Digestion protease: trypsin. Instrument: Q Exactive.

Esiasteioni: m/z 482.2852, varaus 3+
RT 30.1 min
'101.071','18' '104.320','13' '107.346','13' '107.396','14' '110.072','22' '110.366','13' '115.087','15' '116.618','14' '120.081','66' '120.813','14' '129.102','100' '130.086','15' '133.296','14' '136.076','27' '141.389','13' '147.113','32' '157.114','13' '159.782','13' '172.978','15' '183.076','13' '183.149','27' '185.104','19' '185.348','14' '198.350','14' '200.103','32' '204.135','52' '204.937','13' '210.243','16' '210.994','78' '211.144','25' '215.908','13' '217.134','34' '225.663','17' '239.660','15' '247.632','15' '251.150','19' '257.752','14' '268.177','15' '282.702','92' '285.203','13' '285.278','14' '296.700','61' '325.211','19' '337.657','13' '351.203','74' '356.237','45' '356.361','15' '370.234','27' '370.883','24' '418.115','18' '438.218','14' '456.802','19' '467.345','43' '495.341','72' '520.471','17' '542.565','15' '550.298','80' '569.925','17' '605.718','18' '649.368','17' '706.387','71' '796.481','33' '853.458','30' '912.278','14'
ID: KRPLPFGVAQFGK
Probability: 0.99
PTMs: none
Chemical formula: C69H109N19O15
Calculated mass: 1443.8351 Da
Mass error: -0.9 ppm
Intensity explained: 47%
Bonds covered: 9 of 12
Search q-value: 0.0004
Measured neutral mass: 1443.834 Da
Order not shown by the fragments: K1-R2, P3-L4, A9-Q10
What each peak is:
- imm. Q, 101.071
- imm. F, 120.081
- y1-H2O, 129.102
- y1-NH3, 130.086
- y1, 147.113
- y2, 204.135
- b4-NH3 2+, 239.660
- b2-NH3, 268.177
- b2, 285.203
- b5 2+, 296.700
- y3, 351.203
- b6 2+, 370.234
- a4, 467.345
- b4, 495.341
- y5, 550.298
- y6, 649.368
- y7, 706.387
- b7, 796.481
- y8, 853.458